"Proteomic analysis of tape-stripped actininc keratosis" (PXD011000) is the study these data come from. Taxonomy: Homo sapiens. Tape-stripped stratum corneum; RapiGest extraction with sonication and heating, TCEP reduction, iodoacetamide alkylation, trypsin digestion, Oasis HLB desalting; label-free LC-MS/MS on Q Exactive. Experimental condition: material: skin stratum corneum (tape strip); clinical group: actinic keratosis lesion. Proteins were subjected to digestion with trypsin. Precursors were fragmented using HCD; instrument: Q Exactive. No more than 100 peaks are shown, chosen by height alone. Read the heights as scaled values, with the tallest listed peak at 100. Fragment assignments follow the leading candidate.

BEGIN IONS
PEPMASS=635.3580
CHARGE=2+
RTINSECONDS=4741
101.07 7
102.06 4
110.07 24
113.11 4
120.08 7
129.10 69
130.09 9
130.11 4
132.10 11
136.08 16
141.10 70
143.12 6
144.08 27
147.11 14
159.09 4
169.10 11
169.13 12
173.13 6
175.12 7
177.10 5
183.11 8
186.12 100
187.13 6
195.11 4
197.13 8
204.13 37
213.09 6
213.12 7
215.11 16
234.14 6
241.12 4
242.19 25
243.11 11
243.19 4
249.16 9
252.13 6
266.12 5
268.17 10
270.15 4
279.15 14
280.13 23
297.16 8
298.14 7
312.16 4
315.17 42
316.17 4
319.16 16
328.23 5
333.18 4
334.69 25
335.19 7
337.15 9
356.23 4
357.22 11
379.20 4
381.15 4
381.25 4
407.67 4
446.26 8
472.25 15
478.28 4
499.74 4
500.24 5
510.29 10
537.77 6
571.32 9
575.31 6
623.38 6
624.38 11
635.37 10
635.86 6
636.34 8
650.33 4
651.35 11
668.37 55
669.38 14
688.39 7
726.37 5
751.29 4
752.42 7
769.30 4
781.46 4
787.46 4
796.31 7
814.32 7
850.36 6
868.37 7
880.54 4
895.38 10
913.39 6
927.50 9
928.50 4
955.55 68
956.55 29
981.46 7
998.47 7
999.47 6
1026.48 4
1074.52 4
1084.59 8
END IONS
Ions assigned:
147.11: y1 +K
204.13: y2 +G
333.18: y3 +E
446.26: y4 +L
575.31: y5 +E
688.39: y6 +L
787.46: y7 +V
955.55: y9 +PA
478.28: y9(2+)
1084.59: y10 +E
186.12: b1 +(+57.02)-K
315.17: b2 +E
129.10: y1-H2O
130.09: y1-NH3
297.16: b2-H2O
298.14: b2-NH3
268.17: int PAV
381.25: int PAVL
510.29: int PAVLE
623.38: int PAVLEL
102.06: immonium E
130.11: y1-H2O 13C
187.13: b1 13C
316.17: b2 13C
956.55: y9 13C
Interpretation: (+57.02)-KEPAVLELEGK (confidence 85%) / none of these (confidence 15%)
Molecular formula: C56H96N14O19
Theoretical neutral mass: 1268.6976 Da
Intensity explained: 39%
Bond coverage: 9 of 10
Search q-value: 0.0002
Source protein: Adenylyl cyclase-associated protein 1 (CAP1, Q01518)
Residues: 317-327
Species: Homo sapiens